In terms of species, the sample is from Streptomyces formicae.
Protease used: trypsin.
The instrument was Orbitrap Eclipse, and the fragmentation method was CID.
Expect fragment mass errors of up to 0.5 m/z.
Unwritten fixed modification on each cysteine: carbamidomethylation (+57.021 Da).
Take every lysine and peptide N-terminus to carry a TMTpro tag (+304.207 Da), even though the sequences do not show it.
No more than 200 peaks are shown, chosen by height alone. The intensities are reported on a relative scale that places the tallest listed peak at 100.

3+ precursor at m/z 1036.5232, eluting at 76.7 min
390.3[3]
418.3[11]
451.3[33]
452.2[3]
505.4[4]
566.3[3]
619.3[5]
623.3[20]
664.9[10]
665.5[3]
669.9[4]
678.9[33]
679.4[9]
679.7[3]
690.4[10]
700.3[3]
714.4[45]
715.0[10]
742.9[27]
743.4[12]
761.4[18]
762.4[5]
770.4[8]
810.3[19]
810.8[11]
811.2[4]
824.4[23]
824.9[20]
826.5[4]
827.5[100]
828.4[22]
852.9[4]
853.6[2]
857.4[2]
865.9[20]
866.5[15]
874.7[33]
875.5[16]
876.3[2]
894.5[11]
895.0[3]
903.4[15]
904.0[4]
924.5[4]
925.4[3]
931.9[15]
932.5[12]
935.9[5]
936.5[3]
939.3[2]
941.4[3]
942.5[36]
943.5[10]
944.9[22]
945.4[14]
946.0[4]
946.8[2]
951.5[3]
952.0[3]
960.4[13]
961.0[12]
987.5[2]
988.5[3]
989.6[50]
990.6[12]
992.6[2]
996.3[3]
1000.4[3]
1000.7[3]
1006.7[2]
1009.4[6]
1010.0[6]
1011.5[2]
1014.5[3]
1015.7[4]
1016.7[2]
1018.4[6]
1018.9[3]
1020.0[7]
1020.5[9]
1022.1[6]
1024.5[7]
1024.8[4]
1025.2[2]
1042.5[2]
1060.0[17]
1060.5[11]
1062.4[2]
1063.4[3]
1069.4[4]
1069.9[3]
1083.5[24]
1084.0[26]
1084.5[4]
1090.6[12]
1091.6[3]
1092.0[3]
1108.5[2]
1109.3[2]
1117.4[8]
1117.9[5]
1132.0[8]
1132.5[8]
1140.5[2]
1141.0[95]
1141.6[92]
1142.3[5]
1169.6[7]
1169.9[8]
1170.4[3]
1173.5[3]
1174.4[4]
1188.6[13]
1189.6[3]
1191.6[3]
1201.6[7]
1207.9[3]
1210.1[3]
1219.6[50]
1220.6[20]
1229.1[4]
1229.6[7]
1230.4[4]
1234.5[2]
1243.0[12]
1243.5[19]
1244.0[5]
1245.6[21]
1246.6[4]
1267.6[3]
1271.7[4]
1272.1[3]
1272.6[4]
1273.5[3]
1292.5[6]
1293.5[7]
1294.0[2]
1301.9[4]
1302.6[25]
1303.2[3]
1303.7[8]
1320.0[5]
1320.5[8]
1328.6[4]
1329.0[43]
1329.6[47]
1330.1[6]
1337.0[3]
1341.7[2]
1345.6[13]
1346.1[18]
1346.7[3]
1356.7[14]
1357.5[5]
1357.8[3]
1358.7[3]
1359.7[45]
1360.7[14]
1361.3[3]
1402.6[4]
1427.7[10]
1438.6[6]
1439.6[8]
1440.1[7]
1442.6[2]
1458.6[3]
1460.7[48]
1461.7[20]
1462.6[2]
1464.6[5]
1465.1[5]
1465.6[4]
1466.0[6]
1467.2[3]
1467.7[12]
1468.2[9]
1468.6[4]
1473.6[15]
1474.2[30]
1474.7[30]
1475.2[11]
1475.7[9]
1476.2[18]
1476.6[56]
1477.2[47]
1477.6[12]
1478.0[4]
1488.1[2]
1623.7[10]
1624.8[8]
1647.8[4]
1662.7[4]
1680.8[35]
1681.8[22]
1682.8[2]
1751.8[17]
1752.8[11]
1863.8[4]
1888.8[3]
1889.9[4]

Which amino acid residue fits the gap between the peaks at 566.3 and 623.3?
The distance between the peaks is 57.0, which fits the residue mass of glycine (G), 57.0.

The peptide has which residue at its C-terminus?
Lysine (K)

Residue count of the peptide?
Peptide length = 26 residues.

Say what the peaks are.
y1: 451.3
y2: 566.3
y3: 623.3
y4: 770.4
y5: 827.5
y6: 942.5
y8: 1188.6
y9: 1245.6
y11: 1359.7
y12: 1460.7
y13: 1623.7
y14: 1680.8
y15: 1751.8
y16: 1888.8
y16^2: 944.9
y18^2: 1060.0
y25^2: 1346.1
b1: 418.3
b2: 505.4
b4: 619.3
b5: 690.4
b6: 761.4
b8: 989.6
b9: 1090.6
b10: 1219.6
b11: 1356.7
b11^2: 678.9
b12: 1427.7
b12^2: 714.4
b13^2: 742.9
b14: 1647.8
b16^2: 903.4
b17^2: 931.9
b18^2: 960.4
b20^2: 1084.0
b21^2: 1141.0
b22^2: 1169.6
b23^2: 1243.5
b25^2: 1329.6
y6-18: 924.5
y11-18: 1341.7
b16-18^2: 894.5
b21-18^2: 1132.0
a1: 390.3
b15^2 or b7: 874.7
y10 or y24^2: 1302.6
y1 M+1: 452.2
b6 M+1: 762.4
y5 M+1: 828.4
y6 M+1: 943.5
b8 M+1: 990.6
b9 M+1: 1091.6
y8 M+1: 1189.6
b10 M+1: 1220.6
y9 M+1: 1246.6
b11 M+1: 1357.5
y11 M+1: 1360.7
y12 M+1: 1461.7
y13 M+1: 1624.8
y14 M+1: 1681.8
y15 M+1: 1752.8
y16 M+1: 1889.9

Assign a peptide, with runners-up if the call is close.
1. LSGGAAIDTEHAGYTGGGFVDGFGDK: 99%

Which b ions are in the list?
b1, b2, b4, b5, b6, b8, b9, b10, b11, b12, b13, b14, b16, b17, b18, b20, b21, b22, b23 and b25.

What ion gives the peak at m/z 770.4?
m/z 770.4 is due to y4, that is, the last 4 residues (FGDK), charge 1+.

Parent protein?
Putative large multi-functional protein (KY5_0679, A0A291Q2I4), residues 674 to 699.